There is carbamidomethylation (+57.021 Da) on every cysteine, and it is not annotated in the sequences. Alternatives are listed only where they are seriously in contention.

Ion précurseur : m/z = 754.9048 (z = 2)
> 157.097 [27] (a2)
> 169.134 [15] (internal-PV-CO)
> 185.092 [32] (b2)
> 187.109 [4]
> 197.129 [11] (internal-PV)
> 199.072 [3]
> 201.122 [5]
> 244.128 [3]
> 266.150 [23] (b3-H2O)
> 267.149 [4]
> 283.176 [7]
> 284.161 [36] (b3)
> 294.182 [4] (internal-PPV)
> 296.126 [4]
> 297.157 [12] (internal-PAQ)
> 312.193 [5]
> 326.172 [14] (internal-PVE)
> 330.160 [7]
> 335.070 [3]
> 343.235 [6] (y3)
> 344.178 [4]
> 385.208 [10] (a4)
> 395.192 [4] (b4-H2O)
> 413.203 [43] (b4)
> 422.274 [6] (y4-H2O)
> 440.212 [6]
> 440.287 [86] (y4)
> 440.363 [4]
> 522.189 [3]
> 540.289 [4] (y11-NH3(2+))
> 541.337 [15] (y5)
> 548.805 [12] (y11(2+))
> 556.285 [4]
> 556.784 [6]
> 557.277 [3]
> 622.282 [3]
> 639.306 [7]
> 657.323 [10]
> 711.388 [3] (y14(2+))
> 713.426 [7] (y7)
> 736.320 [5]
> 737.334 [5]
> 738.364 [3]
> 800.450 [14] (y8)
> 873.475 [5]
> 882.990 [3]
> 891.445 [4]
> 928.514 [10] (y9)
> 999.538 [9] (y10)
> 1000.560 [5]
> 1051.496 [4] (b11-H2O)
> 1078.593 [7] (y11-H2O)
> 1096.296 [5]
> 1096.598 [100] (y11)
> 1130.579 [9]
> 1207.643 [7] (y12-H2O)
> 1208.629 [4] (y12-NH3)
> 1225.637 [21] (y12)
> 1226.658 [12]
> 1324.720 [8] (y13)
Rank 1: SPVEPAQSTATPPVK (confidence 99%)
Molecular formula: C66H109N17O23
Calculated mass: 1507.7882 Da
Mass error: +4.5 ppm
Bonds covered: 11 of 14
Measured neutral mass: 1507.795 Da

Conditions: The proteins were cleaved with trypsin. Fragmentation: HCD; instrument: Orbitrap Exploris 240.